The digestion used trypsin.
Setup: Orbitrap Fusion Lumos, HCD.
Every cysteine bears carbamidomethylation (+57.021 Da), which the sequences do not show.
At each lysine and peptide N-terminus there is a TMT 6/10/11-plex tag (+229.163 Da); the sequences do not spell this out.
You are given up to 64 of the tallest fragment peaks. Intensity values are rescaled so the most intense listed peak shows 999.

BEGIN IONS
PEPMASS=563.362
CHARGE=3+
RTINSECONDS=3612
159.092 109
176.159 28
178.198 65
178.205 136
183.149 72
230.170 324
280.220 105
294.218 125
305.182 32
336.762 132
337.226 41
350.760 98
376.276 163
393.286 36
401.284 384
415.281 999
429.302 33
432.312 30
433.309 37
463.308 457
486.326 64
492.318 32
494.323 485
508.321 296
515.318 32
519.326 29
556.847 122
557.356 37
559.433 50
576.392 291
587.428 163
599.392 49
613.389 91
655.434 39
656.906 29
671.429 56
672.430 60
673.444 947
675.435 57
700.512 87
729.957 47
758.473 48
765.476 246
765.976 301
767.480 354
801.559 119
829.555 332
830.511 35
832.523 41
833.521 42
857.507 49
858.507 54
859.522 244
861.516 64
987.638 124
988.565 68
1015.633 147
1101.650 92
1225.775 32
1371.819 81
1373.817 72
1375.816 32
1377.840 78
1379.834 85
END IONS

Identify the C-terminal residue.
Lysine, K.

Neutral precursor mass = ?
M = (m/z − 1.00728) × 3 = 1687.064 Da.

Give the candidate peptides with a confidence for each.
KLEWPLSK
Confidence: confident, 99%
Alternative assignments: none found

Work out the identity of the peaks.
| m/z | ion |
|---|---|
| 376.276 | y1 |
| 463.308 | y2 |
| 576.392 | y3 |
| 673.444 | y4 |
| 337.226 | y4^2 |
| 859.522 | y5 |
| 988.565 | y6 |
| 1101.650 | y7 |
| 587.428 | b1 |
| 294.218 | b1^2 |
| 700.512 | b2 |
| 350.760 | b2^2 |
| 829.555 | b3 |
| 415.281 | b3^2 |
| 1015.633 | b4 |
| 508.321 | b4^2 |
| 556.847 | b5^2 |
| 1225.775 | b6 |
| 613.389 | b6^2 |
| 656.906 | b7^2 |
| 655.434 | y4-H2O |
| 559.433 | a1 |
| 801.559 | a3 |
| 987.638 | a4 |
| 557.356 | parent-H2O^3 |
| 159.092 | imm. W |
| 230.170 | intact tag |

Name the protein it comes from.
Glyoxalase domain-containing protein 4 (Glod4, Q9CPV4), residues 102 to 109.

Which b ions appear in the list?
b1, b2, b3, b4, b5, b6 and b7.

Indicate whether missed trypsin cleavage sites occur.
Yes, 1: after K1.